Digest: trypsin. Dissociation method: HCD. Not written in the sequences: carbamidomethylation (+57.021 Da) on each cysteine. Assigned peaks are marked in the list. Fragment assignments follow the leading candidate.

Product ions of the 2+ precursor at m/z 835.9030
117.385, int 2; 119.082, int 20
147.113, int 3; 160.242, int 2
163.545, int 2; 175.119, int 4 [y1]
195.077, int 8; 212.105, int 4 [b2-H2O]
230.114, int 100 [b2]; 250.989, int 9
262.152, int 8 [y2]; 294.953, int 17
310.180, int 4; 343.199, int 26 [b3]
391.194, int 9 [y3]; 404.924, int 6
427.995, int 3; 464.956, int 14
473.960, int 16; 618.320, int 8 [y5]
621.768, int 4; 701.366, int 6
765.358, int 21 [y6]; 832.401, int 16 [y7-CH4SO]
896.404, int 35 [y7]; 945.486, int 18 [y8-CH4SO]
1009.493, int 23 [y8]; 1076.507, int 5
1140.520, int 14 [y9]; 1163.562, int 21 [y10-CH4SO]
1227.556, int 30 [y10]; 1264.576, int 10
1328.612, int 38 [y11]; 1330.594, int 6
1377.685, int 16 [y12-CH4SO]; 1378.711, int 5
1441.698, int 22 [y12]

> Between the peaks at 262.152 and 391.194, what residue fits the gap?
Observed difference: 129.042. Matching residue: glutamate (E). Residue mass: 129.043.

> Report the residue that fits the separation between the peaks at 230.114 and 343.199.
Observed difference: 113.085. Matching residue: leucine or isoleucine (L/I). Residue mass: 113.084.

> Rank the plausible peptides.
{"TQLTSMLMM(+15.99)NLESR": 0.95}

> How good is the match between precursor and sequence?
Expected m/z 835.8992; deviation +4.6 ppm.

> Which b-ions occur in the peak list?
b2 and b3.

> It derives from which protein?
Mitochondrial-processing peptidase subunit alpha (PMPCA, Q10713), residues 429 to 442.

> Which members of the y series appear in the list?
y1, y2, y3, y5, y6, y7, y8, y9, y10, y11 and y12.